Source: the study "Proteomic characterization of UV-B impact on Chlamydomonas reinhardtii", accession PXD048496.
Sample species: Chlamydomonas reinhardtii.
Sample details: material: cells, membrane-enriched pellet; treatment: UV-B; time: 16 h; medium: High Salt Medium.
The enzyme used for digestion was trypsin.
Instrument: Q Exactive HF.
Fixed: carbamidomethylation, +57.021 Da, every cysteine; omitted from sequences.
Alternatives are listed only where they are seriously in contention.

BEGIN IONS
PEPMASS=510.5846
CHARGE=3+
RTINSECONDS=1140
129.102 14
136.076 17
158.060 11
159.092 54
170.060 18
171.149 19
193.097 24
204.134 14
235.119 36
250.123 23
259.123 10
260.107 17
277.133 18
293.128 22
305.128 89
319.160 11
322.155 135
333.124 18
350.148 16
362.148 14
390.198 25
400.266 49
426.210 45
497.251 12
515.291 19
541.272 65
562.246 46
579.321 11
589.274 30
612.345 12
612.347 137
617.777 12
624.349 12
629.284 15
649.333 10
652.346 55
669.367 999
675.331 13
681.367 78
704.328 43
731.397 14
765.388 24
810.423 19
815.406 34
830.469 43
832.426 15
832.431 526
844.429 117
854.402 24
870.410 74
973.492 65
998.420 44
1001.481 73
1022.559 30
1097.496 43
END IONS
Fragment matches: 129.10 (y1-H2O), 136.08 (immonium Y), 171.15 (a2), 204.13 (y2), 319.16 (y3), 390.20 (y4), 562.25 (y6), 617.78 (y11^2), 675.33 (y7), 998.42 (y9), 1097.50 (y10)
Possible peptides:
#1 VVPHVYCIGDAN(deam)GK, 90%
PTMs: deamidation on N12
Chemical formula: C67H104N18O21S
Calculated monoisotopic mass: 1528.7344 Da
Backbone bonds with an ion: 8 of 13
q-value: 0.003
Protein's organism: Chlamydomonas reinhardtii
Residues the ladder does not order: V1-P3, Y6-C7, G9-D10, G13-K14